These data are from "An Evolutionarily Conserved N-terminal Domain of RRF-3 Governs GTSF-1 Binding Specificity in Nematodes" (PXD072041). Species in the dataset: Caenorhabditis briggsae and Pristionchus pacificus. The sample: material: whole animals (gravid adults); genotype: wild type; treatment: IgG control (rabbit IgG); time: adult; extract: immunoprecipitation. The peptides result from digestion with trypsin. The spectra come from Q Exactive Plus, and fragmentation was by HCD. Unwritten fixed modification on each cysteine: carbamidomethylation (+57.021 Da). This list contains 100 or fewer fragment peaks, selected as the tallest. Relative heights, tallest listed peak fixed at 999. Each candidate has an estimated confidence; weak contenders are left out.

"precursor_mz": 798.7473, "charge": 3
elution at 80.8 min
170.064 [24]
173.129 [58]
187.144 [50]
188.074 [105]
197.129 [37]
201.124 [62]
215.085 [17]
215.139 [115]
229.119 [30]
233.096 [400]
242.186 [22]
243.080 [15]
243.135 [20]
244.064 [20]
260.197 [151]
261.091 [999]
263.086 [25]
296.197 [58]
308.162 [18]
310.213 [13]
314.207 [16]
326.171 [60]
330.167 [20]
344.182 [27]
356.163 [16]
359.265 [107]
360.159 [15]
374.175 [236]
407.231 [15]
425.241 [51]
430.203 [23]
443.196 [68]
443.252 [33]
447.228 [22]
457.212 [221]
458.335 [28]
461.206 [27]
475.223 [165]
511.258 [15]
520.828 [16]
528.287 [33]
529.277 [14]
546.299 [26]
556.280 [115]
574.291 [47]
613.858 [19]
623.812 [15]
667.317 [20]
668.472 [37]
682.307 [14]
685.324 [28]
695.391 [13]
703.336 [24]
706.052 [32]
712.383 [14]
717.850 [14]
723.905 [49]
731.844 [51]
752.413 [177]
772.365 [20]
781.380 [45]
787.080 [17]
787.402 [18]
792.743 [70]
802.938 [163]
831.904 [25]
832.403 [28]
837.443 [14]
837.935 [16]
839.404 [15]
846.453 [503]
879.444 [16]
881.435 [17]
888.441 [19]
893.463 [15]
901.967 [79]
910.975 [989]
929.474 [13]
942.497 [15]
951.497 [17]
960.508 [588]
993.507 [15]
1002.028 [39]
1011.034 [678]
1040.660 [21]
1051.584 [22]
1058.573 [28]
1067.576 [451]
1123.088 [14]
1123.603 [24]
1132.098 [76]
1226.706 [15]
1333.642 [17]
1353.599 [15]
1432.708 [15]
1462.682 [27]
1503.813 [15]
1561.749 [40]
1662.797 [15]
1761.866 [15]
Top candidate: MELTVESTGGYGESREPLVVLK
Match confidence: 99%
Also possible: none close
Mods: none | Calculated mass: 2393.2148 Da | Explained intensity: 87% | Backbone bonds with an ion: 16 of 21 | From protein: Basement membrane-specific heparan sulfate proteoglycan core protein (WBGene00099475, A0A8R1YA67) | Position in protein: 1439-1460 | Protein's organism: Pristionchus pacificus | Observed mass: 2393.220 Da | Order not shown by the fragments: G12-E13, S14-E16, P17-L18, L21-K22
Explained peaks: y2 +LK (260.197); y3 +V (359.265); y4 +V (458.335); y6 +PL (668.472); y9^2 +SRE (520.828); y11 +GE (1226.706); y11^2 (613.858); y12^2 +Y (695.391); y13^2 +G (723.905); y14 +G (1503.813); y14^2 (752.413); y15^2 +T (802.938); y16^2 +S (846.453); y17^2 +E (910.975); y18^2 +V (960.508); y19^2 +T (1011.034); y20^2 +L (1067.576); y21^2 +E (1132.098); b2 +ME (261.091); b3 +L (374.175); b4 +T (475.223); b5 +V (574.291); b6 +E (703.336); y2-H2O (242.186); y16-H2O^2 (837.443); y16-NH3^2 (837.935); y17-H2O^2 (901.967); y18-H2O^2 (951.497); y19-H2O^2 (1002.028); y20-H2O^2 (1058.573); y21-H2O^2 (1123.088); b2-H2O (243.080); b3-H2O (356.163); b4-H2O (457.212); b5-H2O (556.280); b6-H2O (685.324); a2 (233.096); a4 (447.228); a5 (546.299); parent-H2O^3 (792.743); internal TV-CO (173.129); internal LT-CO (187.144); internal LT-H2O (197.129); internal TV (201.124); internal LT (215.139); internal VE (229.119); internal EL (243.135); internal LTV-H2O (296.197); internal PLV (310.213); internal LTV (314.207); internal ELT-H2O (326.171); internal TVE (330.167); internal ELT (344.182); internal GESR (430.203); internal ELTV (443.252)